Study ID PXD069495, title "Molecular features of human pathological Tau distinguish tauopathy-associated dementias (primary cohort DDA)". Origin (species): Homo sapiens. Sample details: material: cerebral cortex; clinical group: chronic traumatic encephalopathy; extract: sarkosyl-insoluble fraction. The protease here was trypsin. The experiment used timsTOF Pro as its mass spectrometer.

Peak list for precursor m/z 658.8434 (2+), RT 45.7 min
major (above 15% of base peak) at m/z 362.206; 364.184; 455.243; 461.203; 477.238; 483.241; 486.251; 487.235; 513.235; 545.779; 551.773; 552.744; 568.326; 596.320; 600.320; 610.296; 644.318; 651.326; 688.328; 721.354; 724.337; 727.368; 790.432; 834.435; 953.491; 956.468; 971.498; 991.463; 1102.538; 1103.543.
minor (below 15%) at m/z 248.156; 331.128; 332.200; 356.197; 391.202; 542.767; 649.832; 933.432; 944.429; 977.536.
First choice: TIMHLMIN[Deamidated]NTK
How sure: 0.80
Other candidates: TIMHLMINN[Deamidated]TK (confidence 0.20)
Precursor neutral mass: 1315.672 Da
Peak annotations (first sequence): 248.156 [y2+] | 331.128 [N[Deamidated]NT internal] | 362.206 [y3+] | 364.184 [b6++] | 455.243 [a4+] | 477.238 [y4+] | 483.241 [b4+] | 486.251 [y8++] | 513.235 [MHLM internal] | 542.767 [y9-H2O++] | 551.773 [y9++] | 568.326 [a5+] | 596.320 [b5+] | 649.832 [parent-H2O++] | 721.354 [y6+] | 727.368 [b6+] | 834.435 [y7+] | 953.491 [y8-H2O+] | 971.498 [y8+] | 1102.538 [y9+]